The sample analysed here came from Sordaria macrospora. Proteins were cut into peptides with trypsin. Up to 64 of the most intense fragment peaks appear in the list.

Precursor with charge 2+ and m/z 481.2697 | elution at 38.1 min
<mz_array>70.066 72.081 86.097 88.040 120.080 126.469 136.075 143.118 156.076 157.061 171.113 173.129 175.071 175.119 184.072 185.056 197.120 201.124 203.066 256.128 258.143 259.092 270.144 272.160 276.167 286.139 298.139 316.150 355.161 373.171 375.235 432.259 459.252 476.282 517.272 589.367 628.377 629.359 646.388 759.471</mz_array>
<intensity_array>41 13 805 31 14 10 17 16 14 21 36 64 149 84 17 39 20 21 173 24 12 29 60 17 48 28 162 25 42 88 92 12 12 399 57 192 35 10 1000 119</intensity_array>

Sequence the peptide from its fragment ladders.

At charge 2+, a precursor m/z of 481.2697 gives a neutral mass of 960.525 Da.

From the C-terminus, the y series, with water plus one proton (19.018) as its origin:
y1 175.119: +156.101 = R
y2 276.167: +101.048 = T
y3 375.235: +99.068 = V
y4 476.282: +101.047 = T
y5 589.367: +113.085 = L/I
y6 646.388: +57.021 = G
y7 759.471: +113.083 = L/I
Remaining mass between the last y ion and MH+: 202.06 = a mass that would fit A + M, or D + S

Here is the b series, read from the N-terminus and starting from a proton (1.007):
b2 203.066: +202.059 = a mass that would fit A + M, or D + S
b3 316.150: +113.084 = L/I
b4 373.171: +57.021 = G

Reading, N- to C-terminus: <gap 202.059>LGLTVTR (unresolved stretches are given as masses). Any L could be I.

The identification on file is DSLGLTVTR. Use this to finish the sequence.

202.059 Da is DS, whose residues add up to 202.059.
The whole peptide comes to 960.524 Da, against 960.525 measured.

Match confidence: firm
Fragment annotation: y6 (646.388), imm. L/I (86.097), y4 (476.282), y5 (589.367), b2 (203.066), b3-H2O (298.139), a2 (175.071), y7 (759.471), y3 (375.235), b4 (373.171), y1 (175.119), SL-CO internal (173.129), y2 (276.167), b4-H2O (355.161), b2-H2O (185.056), LG internal (171.113), y6-H2O (628.377), a1 (88.040), b3 (316.150), SL internal (201.124), GLT internal (272.160), LG-CO internal (143.118), imm. V (72.081), y4-NH3 (459.252), SLG internal (258.143), y6-NH3 (629.359)